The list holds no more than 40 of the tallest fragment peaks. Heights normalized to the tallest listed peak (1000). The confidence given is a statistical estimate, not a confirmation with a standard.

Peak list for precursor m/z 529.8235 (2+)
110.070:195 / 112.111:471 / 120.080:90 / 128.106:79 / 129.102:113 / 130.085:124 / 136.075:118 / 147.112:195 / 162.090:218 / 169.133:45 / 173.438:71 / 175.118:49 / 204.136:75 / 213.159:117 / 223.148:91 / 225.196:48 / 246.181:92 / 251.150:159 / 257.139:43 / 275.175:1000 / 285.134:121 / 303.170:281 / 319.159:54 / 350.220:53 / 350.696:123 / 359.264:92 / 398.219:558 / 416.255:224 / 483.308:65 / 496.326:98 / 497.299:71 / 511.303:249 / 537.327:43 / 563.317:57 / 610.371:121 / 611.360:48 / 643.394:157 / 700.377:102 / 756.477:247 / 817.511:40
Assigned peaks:
147.112	y1 +K
246.181	y2 +V
359.264	y3 +L
496.326	y4 +H
643.394	y5 +F
756.477	y6 +L
303.170	b2 +(+26)-YL
416.255	b3 +L
563.317	b4 +F
700.377	b5 +H
350.696	b5²⁺
129.102	y1-H2O
130.085	y1-NH3
162.090	a1
275.175	a2
213.159	LV internal
251.150	HL internal
257.139	FH-CO internal
285.134	FH internal
350.220	HLV internal
398.219	LFH internal
511.303	LLFH internal
110.070	imm(H)
120.080	imm(F)
136.075	imm(Y)
Rank 1: (+26)-YLLFHLVK, 0.85
Mass error: +0.0 ppm
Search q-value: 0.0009
Species: Mus musculus
Observed mass: 1057.632 Da
Order not fixed by the main ion series: Y1-L2

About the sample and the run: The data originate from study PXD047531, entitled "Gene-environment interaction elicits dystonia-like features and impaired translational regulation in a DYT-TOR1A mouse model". Derived from Mus musculus. The sample: material: cerebral cortex; treatment: naive (no nerve injury); fraction: 5. The protease used was trypsin. Recorded with HCD fragmentation (instrument: Orbitrap Fusion).